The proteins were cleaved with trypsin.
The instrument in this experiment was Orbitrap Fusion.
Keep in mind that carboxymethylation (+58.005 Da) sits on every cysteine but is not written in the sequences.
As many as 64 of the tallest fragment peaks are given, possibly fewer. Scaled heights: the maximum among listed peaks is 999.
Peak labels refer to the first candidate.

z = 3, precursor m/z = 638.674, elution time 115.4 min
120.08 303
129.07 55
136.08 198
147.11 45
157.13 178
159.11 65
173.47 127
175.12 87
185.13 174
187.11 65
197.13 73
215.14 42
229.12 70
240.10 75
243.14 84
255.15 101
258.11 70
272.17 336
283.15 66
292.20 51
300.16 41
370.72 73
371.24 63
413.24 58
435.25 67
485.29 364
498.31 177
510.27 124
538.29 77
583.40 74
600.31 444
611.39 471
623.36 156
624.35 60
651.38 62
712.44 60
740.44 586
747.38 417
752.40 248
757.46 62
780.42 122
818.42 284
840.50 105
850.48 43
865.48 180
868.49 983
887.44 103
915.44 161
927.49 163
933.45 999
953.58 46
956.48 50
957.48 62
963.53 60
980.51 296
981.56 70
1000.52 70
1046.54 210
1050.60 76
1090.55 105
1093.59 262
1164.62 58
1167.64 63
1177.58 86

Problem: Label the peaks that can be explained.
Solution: 120.08 (imm F), 175.12 (y1+), 197.13 (int VP), 215.14 (int EL-CO), 229.12 (int IS[+27.9949]), 240.10 (int EQ-H2O), 243.14 (int EL), 255.15 (y2-NH3+), 258.11 (int EQ), 272.17 (y2+), 300.16 (int IS[+27.9949]A), 370.72 (b6++), 371.24 (y3+), 485.29 (y4+), 498.31 (b4+), 583.40 (a5+), 600.31 (y5+), 611.39 (b5+), 712.44 (a6+), 740.44 (b6+), 747.38 (y6+), 818.42 (y7+), 840.50 (a7+), 850.48 (b7-H2O+), 868.49 (b7+), 915.44 (y8-H2O+), 933.45 (y8+), 1046.54 (y9+), 1167.64 (b10+)

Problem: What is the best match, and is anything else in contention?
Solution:
  VRELLEQIS[+27.9949]AFDNVPR - 0.90

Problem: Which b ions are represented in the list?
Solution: b4, b5, b6, b7 and b10.

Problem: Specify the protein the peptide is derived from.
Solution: Cell growth-regulating nucleolar protein (LYAR, Q9NX58), residues 94 to 109.

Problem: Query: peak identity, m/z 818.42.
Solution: m/z: 818.42 | Ion: y7+ | Description: the last 7 residues (AFDNVPR), charge 1+